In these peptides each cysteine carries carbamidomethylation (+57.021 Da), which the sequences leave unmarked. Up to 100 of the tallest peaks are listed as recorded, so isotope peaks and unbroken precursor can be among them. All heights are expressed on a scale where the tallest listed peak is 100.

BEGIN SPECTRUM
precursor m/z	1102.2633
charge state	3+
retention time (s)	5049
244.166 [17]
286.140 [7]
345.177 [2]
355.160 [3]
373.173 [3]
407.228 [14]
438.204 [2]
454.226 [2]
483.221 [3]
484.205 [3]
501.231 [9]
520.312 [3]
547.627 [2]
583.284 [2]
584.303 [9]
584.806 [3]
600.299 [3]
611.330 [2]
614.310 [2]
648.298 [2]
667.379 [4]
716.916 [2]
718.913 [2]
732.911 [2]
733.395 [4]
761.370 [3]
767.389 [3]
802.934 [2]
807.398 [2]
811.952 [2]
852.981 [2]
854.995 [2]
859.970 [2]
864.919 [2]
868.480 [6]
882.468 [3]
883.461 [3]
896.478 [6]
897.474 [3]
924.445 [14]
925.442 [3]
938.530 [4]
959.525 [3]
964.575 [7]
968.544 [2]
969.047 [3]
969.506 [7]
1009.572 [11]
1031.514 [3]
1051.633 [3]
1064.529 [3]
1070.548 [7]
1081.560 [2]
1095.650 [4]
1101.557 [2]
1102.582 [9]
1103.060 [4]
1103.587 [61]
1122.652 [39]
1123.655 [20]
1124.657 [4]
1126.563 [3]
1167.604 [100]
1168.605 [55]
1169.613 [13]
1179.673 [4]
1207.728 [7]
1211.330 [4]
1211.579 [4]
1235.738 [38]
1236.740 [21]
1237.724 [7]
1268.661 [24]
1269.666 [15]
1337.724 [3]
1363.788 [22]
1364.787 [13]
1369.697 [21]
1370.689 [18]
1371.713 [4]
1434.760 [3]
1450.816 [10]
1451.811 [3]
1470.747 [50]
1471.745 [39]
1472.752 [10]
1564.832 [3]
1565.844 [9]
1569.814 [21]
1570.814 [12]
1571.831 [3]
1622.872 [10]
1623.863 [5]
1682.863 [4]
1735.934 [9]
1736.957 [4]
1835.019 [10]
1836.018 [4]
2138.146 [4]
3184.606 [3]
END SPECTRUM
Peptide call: LASPELERLIIQSN(deam)GLVTTTPTSSQFLYPK 99%
Elemental formula: C149H242N36O48; Calculated monoisotopic mass: 3303.7602 Da; Explained intensity: 76%; Protein's organism: Homo sapiens; Precursor neutral mass: 3303.768 Da; Order taken from the database: L1-L6, E7-R8, S24-Q25, P29-K30
Matched peaks: y2 at 244.166; internal-N(deam)GL at 286.140; internal-SN(deam)GL at 373.173; y3 at 407.228; internal-PTSSQ at 501.231; y4 at 520.312; y10(2+) at 584.303; y10(2+) isotope at 584.806; b6 at 611.330; internal-PTSSQF at 648.298; y5 at 667.379; b13-H2O(2+) at 716.916; b15-H2O(2+) at 802.934; b15(2+) at 811.952; b16-NH3(2+) at 859.970; b16(2+) at 868.480; y7 at 882.468; b8 at 896.478; b18-H2O(2+) at 959.525; b18(2+) at 968.544; b18(2+) isotope at 969.047; y8 at 969.506; b9 at 1009.572; y9 at 1070.548; b10 at 1122.652; b10 isotope at 1123.655; b10 2nd isotope at 1124.657; y10 at 1167.604; y10 isotope at 1168.605; y10 2nd isotope at 1169.613; b11 at 1235.738; b11 isotope at 1236.740; y11 at 1268.661; y11 isotope at 1269.666; b12 at 1363.788; b12 isotope at 1364.787; y12 at 1369.697; y12 isotope at 1370.689; b13 at 1450.816; b13 isotope at 1451.811; y13 at 1470.747; y13 isotope at 1471.745; y13 2nd isotope at 1472.752; b14 at 1565.844; y14 at 1569.814; y14 isotope at 1570.814; b15 at 1622.872; b15 isotope at 1623.863; b16 at 1735.934; b17 at 1835.019; b17 isotope at 1836.018; b20 at 2138.146

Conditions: The sample analysed here came from Homo sapiens. The sample: strain: U2OS; treatment: hydroxyurea; time: 24 h; extract: His10-SUMO-2 conjugate purification (denaturing). Protease used: trypsin. The method of fragmentation was HCD.